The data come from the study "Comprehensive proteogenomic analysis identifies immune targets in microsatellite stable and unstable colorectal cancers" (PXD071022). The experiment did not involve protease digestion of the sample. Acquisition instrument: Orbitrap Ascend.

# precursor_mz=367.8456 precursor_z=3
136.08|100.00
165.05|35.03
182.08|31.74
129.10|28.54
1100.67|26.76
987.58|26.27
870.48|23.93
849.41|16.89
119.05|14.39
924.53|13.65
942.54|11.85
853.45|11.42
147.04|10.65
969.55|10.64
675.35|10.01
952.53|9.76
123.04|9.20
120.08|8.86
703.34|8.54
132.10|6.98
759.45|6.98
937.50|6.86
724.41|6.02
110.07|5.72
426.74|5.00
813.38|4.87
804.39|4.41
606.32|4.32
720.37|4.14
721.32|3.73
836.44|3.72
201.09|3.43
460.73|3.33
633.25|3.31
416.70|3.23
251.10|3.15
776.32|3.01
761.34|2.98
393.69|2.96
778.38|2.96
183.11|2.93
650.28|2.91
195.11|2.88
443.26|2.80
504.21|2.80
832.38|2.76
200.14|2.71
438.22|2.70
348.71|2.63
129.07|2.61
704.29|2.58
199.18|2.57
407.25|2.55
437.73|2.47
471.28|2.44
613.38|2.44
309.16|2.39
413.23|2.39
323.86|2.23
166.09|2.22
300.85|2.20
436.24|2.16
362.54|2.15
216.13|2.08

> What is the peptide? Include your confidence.
* AKKDYNEAY (firm)

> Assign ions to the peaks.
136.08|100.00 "imm Y"
165.05|35.03 "?"
182.08|31.74 "y1"
129.10|28.54 "?"
1100.67|26.76 "?"
987.58|26.27 "?"
870.48|23.93 "?"
849.41|16.89 "b7"
119.05|14.39 "?"
924.53|13.65 "?"
942.54|11.85 "?"
853.45|11.42 "?"
147.04|10.65 "?"
969.55|10.64 "?"
675.35|10.01 "?"
952.53|9.76 "?"
123.04|9.20 "?"
120.08|8.86 "?"
703.34|8.54 "b6-NH3"
132.10|6.98 "?"
759.45|6.98 "?"
937.50|6.86 "?"
724.41|6.02 "?"
110.07|5.72 "?"
426.74|5.00 "?"
813.38|4.87 "?"
804.39|4.41 "?"
606.32|4.32 "b5"
720.37|4.14 "b6"
721.32|3.73 "?"
836.44|3.72 "?"
201.09|3.43 "?"
460.73|3.33 "b8^2"
633.25|3.31 "?"
416.70|3.23 "b7-NH3^2"
251.10|3.15 "?"
776.32|3.01 "?"
761.34|2.98 "?"
393.69|2.96 "?"
778.38|2.96 "?"
183.11|2.93 "b2-NH3"
650.28|2.91 "?"
195.11|2.88 "?"
443.26|2.80 "b4"
504.21|2.80 "?"
832.38|2.76 "b7-NH3"
200.14|2.71 "b2"
438.22|2.70 "?"
348.71|2.63 "?"
129.07|2.61 "?"
704.29|2.58 "?"
199.18|2.57 "?"
407.25|2.55 "?"
437.73|2.47 "?"
471.28|2.44 "?"
613.38|2.44 "?"
309.16|2.39 "?"
413.23|2.39 "?"
323.86|2.23 "?"
166.09|2.22 "?"
300.85|2.20 "?"
436.24|2.16 "?"
362.54|2.15 "?"
216.13|2.08 "?"